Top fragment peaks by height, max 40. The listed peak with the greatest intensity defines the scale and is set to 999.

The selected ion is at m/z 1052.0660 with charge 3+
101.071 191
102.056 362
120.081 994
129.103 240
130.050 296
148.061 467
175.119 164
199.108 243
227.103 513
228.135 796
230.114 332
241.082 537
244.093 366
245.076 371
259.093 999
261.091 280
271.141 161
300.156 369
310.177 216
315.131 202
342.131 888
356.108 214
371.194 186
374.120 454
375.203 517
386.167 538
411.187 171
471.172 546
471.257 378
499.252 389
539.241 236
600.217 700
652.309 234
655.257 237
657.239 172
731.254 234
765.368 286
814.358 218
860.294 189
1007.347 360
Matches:
1) AAQDLPAEEDDEEDDEEFVPEDEEMEE, probability 60%
Fragment ions:
101.071 191 imm Q
102.056 362 imm E
120.081 994 imm F
129.103 240 n/a
130.050 296 y1-H2O
148.061 467 y1
175.119 164 n/a
199.108 243 n/a
227.103 513 n/a
228.135 796 n/a
230.114 332 n/a
241.082 537 n/a
244.093 366 n/a
245.076 371 n/a
259.093 999 y2-H2O
261.091 280 n/a
271.141 161 b3
300.156 369 n/a
310.177 216 n/a
315.131 202 int(AQD)
342.131 888 int(PED)
356.108 214 int(EED-H2O)
371.194 186 n/a
374.120 454 int(EED)
375.203 517 n/a
386.167 538 b4
411.187 171 n/a
471.172 546 int(PEDE)
471.257 378 a5
499.252 389 b5
539.241 236 n/a
600.217 700 int(PEDEE)
652.309 234 n/a
655.257 237 n/a
657.239 172 int(PAEEDD)
731.254 234 int(PEDEEM)
765.368 286 n/a
814.358 218 n/a
860.294 189 n/a
1007.347 360 y8

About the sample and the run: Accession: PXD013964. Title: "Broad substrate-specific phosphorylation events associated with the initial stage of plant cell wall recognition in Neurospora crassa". Sample origin: Neurospora crassa. Experimental condition: strain: FGSC 2489; genotype: wild type; medium: Vogel's salts, pre-grown on 2% sucrose; treatment: D-xylose; dose: 2 mM; time: 2 minute; extract: IMAC phosphopeptide enrichment. Protease: trypsin. Run on Q Exactive.